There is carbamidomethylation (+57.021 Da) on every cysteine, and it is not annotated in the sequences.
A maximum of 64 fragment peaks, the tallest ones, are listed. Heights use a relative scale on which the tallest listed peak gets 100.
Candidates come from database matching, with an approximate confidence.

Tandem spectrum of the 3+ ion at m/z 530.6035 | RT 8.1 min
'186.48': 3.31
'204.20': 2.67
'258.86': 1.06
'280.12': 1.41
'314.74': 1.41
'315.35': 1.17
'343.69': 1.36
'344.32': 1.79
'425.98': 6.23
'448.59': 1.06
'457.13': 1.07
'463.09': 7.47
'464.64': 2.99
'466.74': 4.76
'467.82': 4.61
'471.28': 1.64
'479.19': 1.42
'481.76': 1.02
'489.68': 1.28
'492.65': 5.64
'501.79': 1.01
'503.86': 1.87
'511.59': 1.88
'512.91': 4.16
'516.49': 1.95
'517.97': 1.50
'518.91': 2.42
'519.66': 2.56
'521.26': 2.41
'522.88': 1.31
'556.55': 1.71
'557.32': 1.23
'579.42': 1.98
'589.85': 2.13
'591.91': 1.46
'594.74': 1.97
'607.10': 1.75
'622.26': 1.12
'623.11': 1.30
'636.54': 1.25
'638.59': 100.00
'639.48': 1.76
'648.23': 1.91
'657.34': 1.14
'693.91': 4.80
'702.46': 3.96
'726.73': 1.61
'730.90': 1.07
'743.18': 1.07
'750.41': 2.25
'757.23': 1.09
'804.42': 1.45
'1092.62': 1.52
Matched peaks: 466.74: y8^2; 589.85: y10^2 +MD; 638.59: y11^2 +P; 425.98: y11^3; 702.46: y12^2 +Q
Leading candidate: DAQPMDKPKTTTTR
Match confidence: 0.99
Molecular formula: C65H112N20O24S
Error: +0.5 ppm
Intensity explained: 55%
Backbone bonds with an ion: 4 of 13
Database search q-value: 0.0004
Precursor neutral mass: 1588.789 Da

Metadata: Sample organism: Trichococcus patagoniensis. Sample details: strain: DSM 18806T; material: cells; treatment: growth at 30 °C; extract: French press lysate, in-gel tryptic digest; fraction: gel slice c. The enzyme used for digestion was trypsin. Tandem mass spectra were obtained on LTQ Orbitrap by means of CID fragmentation. Fragment masses are of low resolution, good to about 0.5 m/z.